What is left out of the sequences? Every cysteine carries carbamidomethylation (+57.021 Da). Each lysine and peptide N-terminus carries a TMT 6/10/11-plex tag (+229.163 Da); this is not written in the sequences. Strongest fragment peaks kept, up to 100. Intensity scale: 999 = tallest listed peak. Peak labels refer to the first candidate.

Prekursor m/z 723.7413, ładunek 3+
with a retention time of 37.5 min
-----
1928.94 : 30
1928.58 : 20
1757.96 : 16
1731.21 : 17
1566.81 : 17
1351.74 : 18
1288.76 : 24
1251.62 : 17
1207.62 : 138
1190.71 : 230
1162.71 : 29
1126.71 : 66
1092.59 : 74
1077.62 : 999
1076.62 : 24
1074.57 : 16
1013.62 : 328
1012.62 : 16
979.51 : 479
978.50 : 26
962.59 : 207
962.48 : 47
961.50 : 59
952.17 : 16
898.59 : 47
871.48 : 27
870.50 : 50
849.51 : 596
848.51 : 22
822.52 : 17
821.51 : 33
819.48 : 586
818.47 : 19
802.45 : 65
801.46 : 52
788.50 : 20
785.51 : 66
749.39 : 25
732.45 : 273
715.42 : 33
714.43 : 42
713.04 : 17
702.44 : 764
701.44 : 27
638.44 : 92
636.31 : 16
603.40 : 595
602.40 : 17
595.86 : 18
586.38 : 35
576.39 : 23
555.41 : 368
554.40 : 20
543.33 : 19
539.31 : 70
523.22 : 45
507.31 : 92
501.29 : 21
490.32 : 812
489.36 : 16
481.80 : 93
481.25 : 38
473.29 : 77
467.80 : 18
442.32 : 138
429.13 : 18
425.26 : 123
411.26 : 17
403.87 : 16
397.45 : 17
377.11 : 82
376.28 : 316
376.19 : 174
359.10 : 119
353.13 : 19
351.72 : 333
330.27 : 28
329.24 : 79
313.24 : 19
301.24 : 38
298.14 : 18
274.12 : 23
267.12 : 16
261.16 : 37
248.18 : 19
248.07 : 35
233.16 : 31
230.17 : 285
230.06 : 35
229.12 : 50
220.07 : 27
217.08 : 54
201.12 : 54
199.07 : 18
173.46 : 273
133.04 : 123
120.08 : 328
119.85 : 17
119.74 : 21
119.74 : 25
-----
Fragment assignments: 376.28 is y1 +K, 490.32 is y2 +N, 603.40 is y3 +L, 732.45 is y4 +E, 819.48 is y5 +S, 979.51 is y6 +C, 1092.59 is y7 +I, 1207.62 is y8 +D, 329.24 is b1 +V, 442.32 is b2 +L, 555.41 is b3 +L, 702.44 is b4 +M[Oxidation], 849.51 is b5 +F, 962.59 is b6 +L, 1077.62 is b7 +D, 1190.71 is b8 +I, 1566.81 is b11 +CSE, 473.29 is y2-NH3, 586.38 is y3-NH3, 714.43 is y4-H2O, 715.42 is y4-NH3, 801.46 is y5-H2O, 802.45 is y5-NH3, 961.50 is y6-H2O, 962.48 is y6-NH3, 481.25 is y6-H2O^2, 638.44 is b4-CH4SO, 785.51 is b5-CH4SO, 898.59 is b6-CH4SO, 1013.62 is b7-CH4SO, 1126.71 is b8-CH4SO, 301.24 is a1, 1162.71 is a8, 199.07 is internal SE-H2O, 201.12 is internal LD-CO, 217.08 is internal SE, 220.07 is internal CS-CO, 229.12 is internal LD, 230.06 is internal CS-H2O, 233.16 is internal FL-CO, 248.07 is internal CS, 261.16 is internal FL, 274.12 is internal IC, 359.10 is internal CSE-H2O, 376.19 is internal FLD, 377.11 is internal CSE, 523.22 is internal M[Oxidation]FLD, 120.08 is imm F, 133.04 is imm C(cam), 230.17 is tag ion
Sequence: VLLM[Oxidation]FLDICSELNK
Match probability: 0.99
Modifications: oxidation on M4
Molecular formula: C92[13C]8H167N19[15N]2O27S2
Precursor error: +1.4 ppm
Intensity explained: 83%
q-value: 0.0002
Measured neutral mass: 2168.202 Da

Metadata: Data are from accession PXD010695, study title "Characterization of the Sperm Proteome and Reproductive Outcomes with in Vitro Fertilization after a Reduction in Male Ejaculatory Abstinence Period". Species of origin: Homo sapiens. The protease used was trypsin. Instrument: Orbitrap Fusion, HCD.